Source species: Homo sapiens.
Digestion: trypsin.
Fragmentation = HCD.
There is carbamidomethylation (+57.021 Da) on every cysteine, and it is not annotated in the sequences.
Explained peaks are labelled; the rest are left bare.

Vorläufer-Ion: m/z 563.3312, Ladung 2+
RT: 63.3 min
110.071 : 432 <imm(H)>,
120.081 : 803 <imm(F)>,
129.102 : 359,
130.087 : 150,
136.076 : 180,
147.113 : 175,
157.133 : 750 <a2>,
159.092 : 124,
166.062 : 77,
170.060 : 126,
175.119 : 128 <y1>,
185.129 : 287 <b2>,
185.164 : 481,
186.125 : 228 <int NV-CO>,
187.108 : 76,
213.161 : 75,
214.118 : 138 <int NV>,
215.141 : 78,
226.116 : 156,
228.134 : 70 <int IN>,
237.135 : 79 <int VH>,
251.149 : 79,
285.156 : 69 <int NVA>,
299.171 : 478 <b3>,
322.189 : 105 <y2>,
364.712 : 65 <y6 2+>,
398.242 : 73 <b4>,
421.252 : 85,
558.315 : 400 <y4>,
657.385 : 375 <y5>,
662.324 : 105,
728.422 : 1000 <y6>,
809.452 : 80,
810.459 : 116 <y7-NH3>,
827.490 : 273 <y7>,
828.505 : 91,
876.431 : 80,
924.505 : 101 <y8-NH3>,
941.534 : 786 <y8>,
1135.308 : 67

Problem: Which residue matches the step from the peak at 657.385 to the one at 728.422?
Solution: Peak-to-peak difference 71.037; matches alanine (A), residue mass 71.037.

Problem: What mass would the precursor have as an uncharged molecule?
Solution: Evaluating 2 × (m/z − 1.00728) gives 1124.648 Da.

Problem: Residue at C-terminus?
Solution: Residue: arginine (R).

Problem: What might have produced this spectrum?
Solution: AINVAVHVFR
Confidence: 0.99

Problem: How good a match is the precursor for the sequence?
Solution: The expected m/z is 563.3300, making the error +2.1 ppm.